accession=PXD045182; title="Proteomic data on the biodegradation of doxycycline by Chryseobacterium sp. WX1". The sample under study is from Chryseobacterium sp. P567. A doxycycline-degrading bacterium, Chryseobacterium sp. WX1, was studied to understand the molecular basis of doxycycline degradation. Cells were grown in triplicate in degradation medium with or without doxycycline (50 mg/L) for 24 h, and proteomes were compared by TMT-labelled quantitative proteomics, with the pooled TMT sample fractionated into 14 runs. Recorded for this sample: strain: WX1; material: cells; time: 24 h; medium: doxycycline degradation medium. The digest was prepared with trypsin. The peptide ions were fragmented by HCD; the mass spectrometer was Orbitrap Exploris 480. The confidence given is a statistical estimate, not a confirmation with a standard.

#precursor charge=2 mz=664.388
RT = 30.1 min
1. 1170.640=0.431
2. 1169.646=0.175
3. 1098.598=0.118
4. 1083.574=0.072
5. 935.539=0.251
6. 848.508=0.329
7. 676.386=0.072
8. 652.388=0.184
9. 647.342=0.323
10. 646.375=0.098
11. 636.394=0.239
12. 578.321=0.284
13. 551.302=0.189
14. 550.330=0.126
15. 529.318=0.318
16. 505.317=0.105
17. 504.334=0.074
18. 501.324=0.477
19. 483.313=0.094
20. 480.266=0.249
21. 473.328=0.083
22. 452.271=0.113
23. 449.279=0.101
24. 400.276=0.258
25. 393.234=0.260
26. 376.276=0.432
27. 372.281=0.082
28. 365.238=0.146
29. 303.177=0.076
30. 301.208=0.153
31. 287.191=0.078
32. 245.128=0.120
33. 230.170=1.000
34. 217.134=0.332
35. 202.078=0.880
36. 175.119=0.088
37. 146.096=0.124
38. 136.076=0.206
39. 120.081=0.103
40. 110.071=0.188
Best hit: (tmt)-YSPVFEK(tmt) (98%)
Modifications: a TMT 6/10/11-plex tag on the N-terminus and a TMT 6/10/11-plex tag on K7 | Chemical formula: C58[13C]8H100N10[15N]2O16 | Matched intensity: 38% | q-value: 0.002 | Observed mass: 1326.761 Da | Peptide ends: one end was not made by the enzyme | Order not fixed by the main ion series: P3-V4
Ion assignments: imm F 120.081, imm Y 136.076, whole tag 230.170, a1 365.238, y1 376.276, b1 393.234, a2 452.271, b2 480.266, y2 505.317, y3 652.388, b4 676.386, y5 848.508, y6 935.539